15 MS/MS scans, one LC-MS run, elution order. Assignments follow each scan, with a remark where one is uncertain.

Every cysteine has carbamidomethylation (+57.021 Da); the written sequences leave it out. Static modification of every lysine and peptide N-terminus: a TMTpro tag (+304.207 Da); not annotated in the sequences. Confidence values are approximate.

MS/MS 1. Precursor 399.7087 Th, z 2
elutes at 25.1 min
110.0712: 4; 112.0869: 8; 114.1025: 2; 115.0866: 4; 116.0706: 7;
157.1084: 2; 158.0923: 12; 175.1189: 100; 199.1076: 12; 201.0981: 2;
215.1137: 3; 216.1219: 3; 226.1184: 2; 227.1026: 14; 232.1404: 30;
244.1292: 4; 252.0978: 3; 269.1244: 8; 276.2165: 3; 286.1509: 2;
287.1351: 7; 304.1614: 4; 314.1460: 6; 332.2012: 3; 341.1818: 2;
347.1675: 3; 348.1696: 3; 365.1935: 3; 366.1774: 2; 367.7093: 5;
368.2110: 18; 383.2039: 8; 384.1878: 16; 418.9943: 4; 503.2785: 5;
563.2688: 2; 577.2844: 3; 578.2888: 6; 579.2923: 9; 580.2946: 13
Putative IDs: no confident match

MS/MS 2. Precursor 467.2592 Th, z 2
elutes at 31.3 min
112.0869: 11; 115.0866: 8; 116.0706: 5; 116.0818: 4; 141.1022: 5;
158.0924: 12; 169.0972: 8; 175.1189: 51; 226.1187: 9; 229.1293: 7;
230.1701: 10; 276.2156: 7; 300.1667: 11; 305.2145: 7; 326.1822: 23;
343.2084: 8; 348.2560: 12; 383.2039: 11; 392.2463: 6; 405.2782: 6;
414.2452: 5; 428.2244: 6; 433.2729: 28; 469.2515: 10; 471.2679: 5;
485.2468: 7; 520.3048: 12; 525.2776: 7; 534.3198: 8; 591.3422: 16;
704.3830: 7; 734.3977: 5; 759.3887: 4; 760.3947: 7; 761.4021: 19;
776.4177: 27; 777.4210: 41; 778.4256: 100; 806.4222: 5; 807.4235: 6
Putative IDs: no reliable match

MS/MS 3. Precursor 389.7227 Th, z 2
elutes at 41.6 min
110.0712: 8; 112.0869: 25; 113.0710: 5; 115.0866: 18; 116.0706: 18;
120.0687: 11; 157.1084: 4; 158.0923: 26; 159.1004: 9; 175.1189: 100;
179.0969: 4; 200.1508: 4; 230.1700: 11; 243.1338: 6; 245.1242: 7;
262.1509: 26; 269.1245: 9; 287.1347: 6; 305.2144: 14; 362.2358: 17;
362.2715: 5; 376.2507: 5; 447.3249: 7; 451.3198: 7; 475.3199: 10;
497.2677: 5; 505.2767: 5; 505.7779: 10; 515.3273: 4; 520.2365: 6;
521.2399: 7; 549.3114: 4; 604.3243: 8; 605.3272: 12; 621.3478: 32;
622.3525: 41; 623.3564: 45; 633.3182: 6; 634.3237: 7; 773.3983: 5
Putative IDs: unassigned

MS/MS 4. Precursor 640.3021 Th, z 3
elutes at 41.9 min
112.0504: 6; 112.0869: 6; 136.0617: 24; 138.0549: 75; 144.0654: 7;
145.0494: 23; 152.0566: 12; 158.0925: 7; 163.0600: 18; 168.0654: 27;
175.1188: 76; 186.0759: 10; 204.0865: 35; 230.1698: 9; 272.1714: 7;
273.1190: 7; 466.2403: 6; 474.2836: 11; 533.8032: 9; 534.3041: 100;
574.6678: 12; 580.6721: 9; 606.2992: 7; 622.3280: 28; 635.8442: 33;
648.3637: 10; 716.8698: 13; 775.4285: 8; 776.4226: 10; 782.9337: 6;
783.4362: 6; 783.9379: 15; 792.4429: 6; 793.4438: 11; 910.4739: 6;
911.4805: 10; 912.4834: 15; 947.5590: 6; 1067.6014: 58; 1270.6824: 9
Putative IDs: unidentified

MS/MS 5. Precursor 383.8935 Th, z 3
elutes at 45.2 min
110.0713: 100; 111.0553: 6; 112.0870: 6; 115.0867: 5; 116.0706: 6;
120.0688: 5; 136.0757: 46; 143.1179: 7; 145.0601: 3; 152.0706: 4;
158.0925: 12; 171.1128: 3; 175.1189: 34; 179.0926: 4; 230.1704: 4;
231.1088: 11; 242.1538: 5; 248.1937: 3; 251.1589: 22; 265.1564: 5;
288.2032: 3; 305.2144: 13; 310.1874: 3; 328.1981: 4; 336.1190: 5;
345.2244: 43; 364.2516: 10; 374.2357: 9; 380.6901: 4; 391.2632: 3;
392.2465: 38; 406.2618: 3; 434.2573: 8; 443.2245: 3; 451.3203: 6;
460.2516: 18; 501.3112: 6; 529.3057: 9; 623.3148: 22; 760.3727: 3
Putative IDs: unassigned

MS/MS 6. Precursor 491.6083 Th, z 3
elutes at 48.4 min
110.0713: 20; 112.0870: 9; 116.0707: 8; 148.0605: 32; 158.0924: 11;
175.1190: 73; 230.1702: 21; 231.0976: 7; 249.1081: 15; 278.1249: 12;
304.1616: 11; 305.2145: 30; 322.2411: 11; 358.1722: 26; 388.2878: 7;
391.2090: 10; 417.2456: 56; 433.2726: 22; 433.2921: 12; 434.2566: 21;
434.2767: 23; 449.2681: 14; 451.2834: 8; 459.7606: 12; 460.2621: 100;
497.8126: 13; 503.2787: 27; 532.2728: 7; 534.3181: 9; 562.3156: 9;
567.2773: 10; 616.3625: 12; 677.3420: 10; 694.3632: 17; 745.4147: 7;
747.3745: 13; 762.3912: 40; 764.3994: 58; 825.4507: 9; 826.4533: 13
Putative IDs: {"QKETETE": "75%"}
Peak assignments: 148.0605 = y1; 249.1081 = y2; 433.2726 = b1; 433.2921 = b2^2; 497.8126 = b3^2; 231.0976 = y2-18; 305.2145 = intact tag

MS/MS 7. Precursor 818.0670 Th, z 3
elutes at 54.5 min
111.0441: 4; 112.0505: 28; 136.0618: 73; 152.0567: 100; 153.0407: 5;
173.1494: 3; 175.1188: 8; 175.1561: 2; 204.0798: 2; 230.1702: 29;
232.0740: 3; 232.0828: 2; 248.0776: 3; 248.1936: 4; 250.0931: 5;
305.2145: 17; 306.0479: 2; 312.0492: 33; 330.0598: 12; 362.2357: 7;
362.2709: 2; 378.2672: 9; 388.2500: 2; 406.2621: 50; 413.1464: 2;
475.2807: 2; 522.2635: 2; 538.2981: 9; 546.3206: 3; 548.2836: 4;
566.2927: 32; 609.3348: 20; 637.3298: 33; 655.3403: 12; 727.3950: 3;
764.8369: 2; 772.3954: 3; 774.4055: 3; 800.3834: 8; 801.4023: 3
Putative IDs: unidentified

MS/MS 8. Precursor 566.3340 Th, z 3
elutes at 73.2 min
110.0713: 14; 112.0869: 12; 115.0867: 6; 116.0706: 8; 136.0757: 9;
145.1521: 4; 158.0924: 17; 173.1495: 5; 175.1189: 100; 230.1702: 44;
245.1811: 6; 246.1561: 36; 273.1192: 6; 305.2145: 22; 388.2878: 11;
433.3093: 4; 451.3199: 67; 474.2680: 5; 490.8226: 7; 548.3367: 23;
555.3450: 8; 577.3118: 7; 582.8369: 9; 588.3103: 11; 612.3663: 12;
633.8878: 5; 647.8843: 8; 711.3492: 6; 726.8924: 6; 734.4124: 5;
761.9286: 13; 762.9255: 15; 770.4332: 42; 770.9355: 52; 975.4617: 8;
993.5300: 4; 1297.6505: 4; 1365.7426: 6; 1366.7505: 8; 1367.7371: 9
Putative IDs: none found

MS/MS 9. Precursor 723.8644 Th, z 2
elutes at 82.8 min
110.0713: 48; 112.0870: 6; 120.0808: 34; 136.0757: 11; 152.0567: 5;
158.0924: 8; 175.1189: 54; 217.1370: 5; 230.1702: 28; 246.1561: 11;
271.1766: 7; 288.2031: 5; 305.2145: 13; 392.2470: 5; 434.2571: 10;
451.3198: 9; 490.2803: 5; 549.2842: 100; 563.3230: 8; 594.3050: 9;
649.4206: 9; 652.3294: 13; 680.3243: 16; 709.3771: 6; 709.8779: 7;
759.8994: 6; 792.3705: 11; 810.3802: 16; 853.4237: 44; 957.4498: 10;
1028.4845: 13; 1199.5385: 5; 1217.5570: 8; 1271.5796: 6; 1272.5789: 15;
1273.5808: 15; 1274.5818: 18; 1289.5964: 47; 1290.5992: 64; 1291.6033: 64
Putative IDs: unidentified

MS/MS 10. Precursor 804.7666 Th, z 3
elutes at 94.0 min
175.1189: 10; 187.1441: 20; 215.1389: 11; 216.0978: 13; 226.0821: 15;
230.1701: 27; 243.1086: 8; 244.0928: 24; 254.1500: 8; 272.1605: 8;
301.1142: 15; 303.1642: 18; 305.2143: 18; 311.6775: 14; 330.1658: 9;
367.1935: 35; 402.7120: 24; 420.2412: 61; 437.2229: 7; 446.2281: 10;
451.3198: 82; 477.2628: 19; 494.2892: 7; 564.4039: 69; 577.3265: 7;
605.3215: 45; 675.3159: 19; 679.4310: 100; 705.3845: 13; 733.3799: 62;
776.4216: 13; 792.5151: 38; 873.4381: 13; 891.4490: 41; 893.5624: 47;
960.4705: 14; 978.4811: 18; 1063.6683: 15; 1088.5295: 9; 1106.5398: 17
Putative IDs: no confident match

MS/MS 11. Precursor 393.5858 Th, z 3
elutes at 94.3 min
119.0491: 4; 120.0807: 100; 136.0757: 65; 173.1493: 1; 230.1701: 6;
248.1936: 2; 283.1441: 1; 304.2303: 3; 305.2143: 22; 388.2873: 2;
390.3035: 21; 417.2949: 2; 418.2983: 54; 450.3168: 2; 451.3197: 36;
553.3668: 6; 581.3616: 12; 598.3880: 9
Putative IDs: unknown

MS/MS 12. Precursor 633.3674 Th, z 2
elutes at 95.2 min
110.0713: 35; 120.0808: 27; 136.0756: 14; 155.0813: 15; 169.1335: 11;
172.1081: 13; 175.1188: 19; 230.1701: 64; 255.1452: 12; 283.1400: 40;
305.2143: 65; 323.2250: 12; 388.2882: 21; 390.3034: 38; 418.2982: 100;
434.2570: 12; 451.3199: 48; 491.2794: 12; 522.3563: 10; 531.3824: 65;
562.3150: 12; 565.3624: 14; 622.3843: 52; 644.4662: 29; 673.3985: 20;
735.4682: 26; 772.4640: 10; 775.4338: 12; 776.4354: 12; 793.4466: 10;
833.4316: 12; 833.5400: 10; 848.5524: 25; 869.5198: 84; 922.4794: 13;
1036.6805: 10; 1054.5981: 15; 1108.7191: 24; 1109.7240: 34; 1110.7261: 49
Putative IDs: no peptide assigned

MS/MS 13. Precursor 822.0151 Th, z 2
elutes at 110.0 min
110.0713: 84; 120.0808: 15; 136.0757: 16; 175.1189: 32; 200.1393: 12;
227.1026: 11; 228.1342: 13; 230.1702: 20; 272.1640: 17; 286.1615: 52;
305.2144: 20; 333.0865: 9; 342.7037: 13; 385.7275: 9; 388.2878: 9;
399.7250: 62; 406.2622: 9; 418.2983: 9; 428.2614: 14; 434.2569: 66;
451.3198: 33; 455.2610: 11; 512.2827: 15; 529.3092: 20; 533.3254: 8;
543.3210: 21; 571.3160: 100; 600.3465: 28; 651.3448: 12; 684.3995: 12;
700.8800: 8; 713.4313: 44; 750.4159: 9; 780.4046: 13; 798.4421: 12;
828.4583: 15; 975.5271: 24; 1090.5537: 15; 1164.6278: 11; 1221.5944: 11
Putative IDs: no reliable match
Seems to contain ions of: EHINLGCDMDFDIAGPSIR (3+), giving 175.1189 = y1; 529.3092 = y5; 571.3160 = b2; 600.3465 = y6; 684.3995 = b3; 713.4313 = y7; 798.4421 = b4; 828.4583 = y8; 975.5271 = y9; 1090.5537 = y10; 1221.5944 = y11

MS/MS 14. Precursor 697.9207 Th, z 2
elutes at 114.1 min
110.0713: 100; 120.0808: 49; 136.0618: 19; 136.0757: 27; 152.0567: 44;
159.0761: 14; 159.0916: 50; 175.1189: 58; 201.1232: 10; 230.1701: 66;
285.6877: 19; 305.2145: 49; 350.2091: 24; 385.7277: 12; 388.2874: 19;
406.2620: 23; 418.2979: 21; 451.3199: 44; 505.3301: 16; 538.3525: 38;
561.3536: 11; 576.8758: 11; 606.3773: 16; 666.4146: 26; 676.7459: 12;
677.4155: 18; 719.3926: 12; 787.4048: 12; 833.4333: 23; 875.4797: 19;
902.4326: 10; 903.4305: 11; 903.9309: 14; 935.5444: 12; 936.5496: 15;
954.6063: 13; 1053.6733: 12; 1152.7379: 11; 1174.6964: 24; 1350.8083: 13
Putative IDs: unassigned
Seems to contain ions of: TVTAM[+15.9949]DVVYALKR (3+), giving 175.1189 = y1; 505.3301 = b2; 606.3773 = b3; 677.4155 = b4; 954.6063 = y5; 1053.6733 = y6; 1152.7379 = y7

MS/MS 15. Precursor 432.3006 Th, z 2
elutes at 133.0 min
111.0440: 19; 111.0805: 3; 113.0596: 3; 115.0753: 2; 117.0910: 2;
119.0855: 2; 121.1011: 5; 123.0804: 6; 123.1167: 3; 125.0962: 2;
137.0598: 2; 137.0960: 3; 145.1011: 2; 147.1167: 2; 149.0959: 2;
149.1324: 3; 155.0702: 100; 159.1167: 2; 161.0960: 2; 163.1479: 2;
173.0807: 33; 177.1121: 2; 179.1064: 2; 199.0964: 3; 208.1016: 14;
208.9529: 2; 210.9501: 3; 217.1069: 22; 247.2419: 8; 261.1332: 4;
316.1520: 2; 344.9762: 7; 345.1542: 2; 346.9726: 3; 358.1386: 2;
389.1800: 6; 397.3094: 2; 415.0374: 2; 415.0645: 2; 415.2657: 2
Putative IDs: no reliable match

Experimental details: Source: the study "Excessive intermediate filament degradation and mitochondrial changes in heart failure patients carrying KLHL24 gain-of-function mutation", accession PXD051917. The sample derives from Homo sapiens. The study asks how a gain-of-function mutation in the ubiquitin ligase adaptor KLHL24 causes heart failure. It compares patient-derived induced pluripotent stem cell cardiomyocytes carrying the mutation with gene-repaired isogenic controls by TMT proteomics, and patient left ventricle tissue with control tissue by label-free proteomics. Enzyme: trypsin. Fragmentation was carried out by HCD, with Orbitrap Exploris 480 as the instrument.